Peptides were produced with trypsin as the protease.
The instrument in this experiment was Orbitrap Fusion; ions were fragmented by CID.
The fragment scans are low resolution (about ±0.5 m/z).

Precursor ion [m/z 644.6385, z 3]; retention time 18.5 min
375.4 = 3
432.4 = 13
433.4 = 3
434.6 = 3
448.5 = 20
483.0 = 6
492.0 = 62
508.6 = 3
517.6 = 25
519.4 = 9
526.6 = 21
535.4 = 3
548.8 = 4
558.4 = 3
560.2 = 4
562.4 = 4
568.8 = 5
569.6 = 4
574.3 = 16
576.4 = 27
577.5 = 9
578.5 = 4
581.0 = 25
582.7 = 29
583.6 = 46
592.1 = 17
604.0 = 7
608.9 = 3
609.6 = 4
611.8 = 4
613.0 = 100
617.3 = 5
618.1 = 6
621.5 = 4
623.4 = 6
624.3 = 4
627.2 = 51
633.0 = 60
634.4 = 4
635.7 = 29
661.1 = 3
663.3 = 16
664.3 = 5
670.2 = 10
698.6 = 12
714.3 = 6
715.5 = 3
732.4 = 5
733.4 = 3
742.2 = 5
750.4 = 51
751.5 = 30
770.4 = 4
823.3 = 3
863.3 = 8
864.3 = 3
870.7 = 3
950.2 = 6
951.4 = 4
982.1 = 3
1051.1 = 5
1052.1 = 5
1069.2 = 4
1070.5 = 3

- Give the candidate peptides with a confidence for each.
  - [TMT6plex]-EQM[Oxidation]M[Oxidation]NSSISSGSGSLR (prob. 0.99)

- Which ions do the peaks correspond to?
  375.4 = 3 unassigned
432.4 = 13 y4 or y9++
433.4 = 3 unassigned
434.6 = 3 unassigned
448.5 = 20 b5++
483.0 = 6 unassigned
492.0 = 62 b6++
508.6 = 3 unassigned
517.6 = 25 unassigned
519.4 = 9 y5 or y11++
526.6 = 21 unassigned
535.4 = 3 unassigned
548.8 = 4 unassigned
558.4 = 3 y6-H2O
560.2 = 4 unassigned
562.4 = 4 unassigned
568.8 = 5 unassigned
569.6 = 4 unassigned
574.3 = 16 unassigned
576.4 = 27 y6
577.5 = 9 y6 iso1
578.5 = 4 unassigned
581.0 = 25 unassigned
582.7 = 29 b8-H2O++
583.6 = 46 unassigned
592.1 = 17 b8++
604.0 = 7 unassigned
608.9 = 3 unassigned
609.6 = 4 unassigned
611.8 = 4 unassigned
613.0 = 100 unassigned
617.3 = 5 b3-NH3
618.1 = 6 unassigned
621.5 = 4 unassigned
623.4 = 6 unassigned
624.3 = 4 unassigned
627.2 = 51 unassigned
633.0 = 60 unassigned
634.4 = 4 b3
635.7 = 29 b9++
661.1 = 3 unassigned
663.3 = 16 y7
664.3 = 5 y7 iso1
670.2 = 10 unassigned
698.6 = 12 b11-H2O++
714.3 = 6 unassigned
715.5 = 3 unassigned
732.4 = 5 unassigned
733.4 = 3 unassigned
742.2 = 5 unassigned
750.4 = 51 y8
751.5 = 30 y8 iso1
770.4 = 4 unassigned
823.3 = 3 unassigned
863.3 = 8 unassigned
864.3 = 3 unassigned
870.7 = 3 unassigned
950.2 = 6 unassigned
951.4 = 4 unassigned
982.1 = 3 unassigned
1051.1 = 5 unassigned
1052.1 = 5 unassigned
1069.2 = 4 unassigned
1070.5 = 3 unassigned

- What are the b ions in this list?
  b3, b5, b6, b8 and b9.

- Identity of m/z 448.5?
  The ion b5++ accounts for m/z 448.5: the first 5 residues (EQMMN), charge 2+.

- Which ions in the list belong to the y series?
  y6, y7 and y8.